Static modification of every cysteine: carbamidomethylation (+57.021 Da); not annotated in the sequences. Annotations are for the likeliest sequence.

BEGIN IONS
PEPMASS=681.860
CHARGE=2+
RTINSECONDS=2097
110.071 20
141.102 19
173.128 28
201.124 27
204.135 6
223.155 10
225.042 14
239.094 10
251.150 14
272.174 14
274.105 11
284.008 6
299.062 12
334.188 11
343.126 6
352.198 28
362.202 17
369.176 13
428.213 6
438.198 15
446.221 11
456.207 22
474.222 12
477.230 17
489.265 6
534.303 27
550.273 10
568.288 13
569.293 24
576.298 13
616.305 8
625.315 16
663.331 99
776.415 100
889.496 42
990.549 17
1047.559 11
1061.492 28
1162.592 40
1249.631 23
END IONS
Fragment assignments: 204.14 is y2 +GK, 362.20 is y4 +SA, 477.23 is y5 +D, 576.30 is y6 +V, 663.33 is y7 +S, 776.42 is y8 +I, 889.50 is y9 +I, 990.55 is y10 +T, 1047.56 is y11 +G, 1162.59 is y12 +D, 1249.63 is y13 +S, 625.32 is y13++, 201.12 is b2 +LS, 474.22 is b5 +DGT, 616.31 is y13-H2O++, 456.21 is b5-H2O, 569.29 is b6-H2O, 173.13 is a2, 446.22 is a5, 274.11 is internal DGT
Top hit: LSDGTIISVDSAGK (near certain)
Calculated mass: 1361.7038 Da; Matched intensity: 66%; Bonds covered: 11 of 13; Species: Homo sapiens; Observed mass: 1361.705 Da; Residues whose order the peaks leave open: S11-A12, G13-K14

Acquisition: Sample source (organism): Homo sapiens. Fragmentation by HCD.